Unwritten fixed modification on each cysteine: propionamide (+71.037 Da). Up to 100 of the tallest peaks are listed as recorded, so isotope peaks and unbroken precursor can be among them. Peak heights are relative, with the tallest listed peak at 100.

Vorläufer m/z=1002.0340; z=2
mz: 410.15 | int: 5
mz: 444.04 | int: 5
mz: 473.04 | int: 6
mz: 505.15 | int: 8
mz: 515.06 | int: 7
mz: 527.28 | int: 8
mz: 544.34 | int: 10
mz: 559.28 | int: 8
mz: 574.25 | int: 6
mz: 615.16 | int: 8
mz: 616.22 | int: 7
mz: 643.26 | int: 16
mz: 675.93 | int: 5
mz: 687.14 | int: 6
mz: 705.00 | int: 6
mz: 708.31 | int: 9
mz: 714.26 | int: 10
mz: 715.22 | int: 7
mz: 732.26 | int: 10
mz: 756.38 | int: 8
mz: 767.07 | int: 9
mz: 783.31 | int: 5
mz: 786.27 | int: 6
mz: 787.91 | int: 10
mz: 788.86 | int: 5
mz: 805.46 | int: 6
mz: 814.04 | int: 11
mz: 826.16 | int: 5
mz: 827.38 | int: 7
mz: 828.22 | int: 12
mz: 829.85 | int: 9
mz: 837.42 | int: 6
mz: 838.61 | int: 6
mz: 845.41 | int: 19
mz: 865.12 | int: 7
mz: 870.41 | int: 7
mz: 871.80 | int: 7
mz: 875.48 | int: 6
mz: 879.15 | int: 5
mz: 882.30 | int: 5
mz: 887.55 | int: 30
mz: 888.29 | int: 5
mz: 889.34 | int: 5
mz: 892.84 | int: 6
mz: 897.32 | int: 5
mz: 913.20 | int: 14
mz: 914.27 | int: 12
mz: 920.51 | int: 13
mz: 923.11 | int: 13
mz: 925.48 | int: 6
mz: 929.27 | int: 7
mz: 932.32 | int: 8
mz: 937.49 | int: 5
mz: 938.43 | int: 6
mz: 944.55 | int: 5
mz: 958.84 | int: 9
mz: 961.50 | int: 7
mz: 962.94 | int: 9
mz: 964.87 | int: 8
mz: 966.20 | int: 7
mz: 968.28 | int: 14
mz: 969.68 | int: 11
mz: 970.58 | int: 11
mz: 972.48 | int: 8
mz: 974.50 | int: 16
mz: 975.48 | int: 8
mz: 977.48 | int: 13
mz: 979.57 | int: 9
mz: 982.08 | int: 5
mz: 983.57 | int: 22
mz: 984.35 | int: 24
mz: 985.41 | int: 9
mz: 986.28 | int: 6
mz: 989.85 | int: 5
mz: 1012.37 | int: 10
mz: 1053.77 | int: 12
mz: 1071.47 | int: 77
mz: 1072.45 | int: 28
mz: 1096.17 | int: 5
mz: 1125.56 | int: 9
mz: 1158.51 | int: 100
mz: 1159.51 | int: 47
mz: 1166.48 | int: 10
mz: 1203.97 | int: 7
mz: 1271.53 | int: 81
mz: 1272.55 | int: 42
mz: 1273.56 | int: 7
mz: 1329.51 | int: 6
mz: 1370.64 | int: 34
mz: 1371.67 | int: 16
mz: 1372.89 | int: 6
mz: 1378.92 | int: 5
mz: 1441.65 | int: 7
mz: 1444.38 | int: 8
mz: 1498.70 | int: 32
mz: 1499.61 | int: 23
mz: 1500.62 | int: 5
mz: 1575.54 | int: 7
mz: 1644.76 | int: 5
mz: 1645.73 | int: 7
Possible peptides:
1. ASAFQGAVISPHYDSLLVK (confidence 99%)
Formula: C92H143N23O27
Error: +0.5 ppm
Cleavages seen: 14 of 18
Observed mass: 2002.053 Da
Explained peaks: b5+ (505.15) | y5+ (559.28) | b7-H2O+ (615.16) | b8-H2O+ (714.26) | b8+ (732.26) | y15++ (814.04) | b9-H2O+ (827.38) | y7+ (837.42) | b9+ (845.41) | y16++ (887.55) | y17++ (923.11) | b10+ (932.32) | y8+ (974.50) | y8+ isotope (975.48) | b11-NH3+ (1012.37) | y9+ (1071.47) | y9+ isotope (1072.45) | y10+ (1158.51) | y10+ isotope (1159.51) | b12+ (1166.48) | y11+ (1271.53) | y11+ isotope (1272.55) | b13+ (1329.51) | y12+ (1370.64) | y12+ isotope (1371.67) | y13+ (1441.65) | y14+ (1498.70) | y14+ isotope (1499.61) | b16+ (1644.76)

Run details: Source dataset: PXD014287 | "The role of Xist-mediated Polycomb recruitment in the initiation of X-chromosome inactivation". The biological material was derived from Mus musculus. Conditions of this sample: strain: male embryonic stem cells, Xist-TetOP; material: differentiating embryonic stem cells; treatment: doxycycline (Xist induction); dose: 1.5 µg/ml; time: day 3 of differentiation; medium: LIF withdrawal differentiation medium (DMEM, 10% FBS); extract: Xist ChIRP pull-down, SDS-PAGE separated. Enzyme: trypsin. Data acquired on LTQ Orbitrap Velos. Low-resolution MS/MS; allow 0.5 m/z on fragment masses.